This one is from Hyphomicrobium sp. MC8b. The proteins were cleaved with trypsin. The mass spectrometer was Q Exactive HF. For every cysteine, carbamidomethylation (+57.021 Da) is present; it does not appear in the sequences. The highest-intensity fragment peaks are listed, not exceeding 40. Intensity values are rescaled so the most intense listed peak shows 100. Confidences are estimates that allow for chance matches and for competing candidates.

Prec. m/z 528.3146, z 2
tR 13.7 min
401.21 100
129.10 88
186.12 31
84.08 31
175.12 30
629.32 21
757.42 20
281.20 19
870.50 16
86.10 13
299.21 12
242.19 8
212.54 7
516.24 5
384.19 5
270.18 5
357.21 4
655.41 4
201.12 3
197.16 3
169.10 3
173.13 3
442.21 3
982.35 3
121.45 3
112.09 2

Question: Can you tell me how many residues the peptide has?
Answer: 9 amino acid residues.

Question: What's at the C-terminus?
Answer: R (arginine).

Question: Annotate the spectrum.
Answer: {"y3": 401.21, "b2": 186.12, "K-17 immonium": 84.08, "y1": 175.12, "y5": 629.32, "y6": 757.42, "b3-18": 281.20, "y7": 870.50, "L/I immonium": 86.10, "b3": 299.21, "internal KL": 242.19, "y4": 516.24, "y3-17": 384.19, "internal KLD": 357.21, "b6": 655.41, "b2-17": 169.10, "R-17 immonium": 112.09}

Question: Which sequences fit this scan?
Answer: GKLKLDPER
Certainty: confident, 99%

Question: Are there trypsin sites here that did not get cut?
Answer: The sequence shows 2: after K2 and K4.

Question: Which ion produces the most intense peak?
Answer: Peak at m/z 401.21, assigned y3: the last 3 residues (PER), charge 1+.

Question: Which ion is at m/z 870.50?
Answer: It is y7 at m/z 870.50: the last 7 residues (LKLDPER), charge 1+.

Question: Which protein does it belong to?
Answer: Two component transcriptional regulator, winged helix family (SAMN04488557_0409, A0A1I7MV67, Hyphomicrobium facile), residues 141 to 149; number of other genes with the same peptide: 1.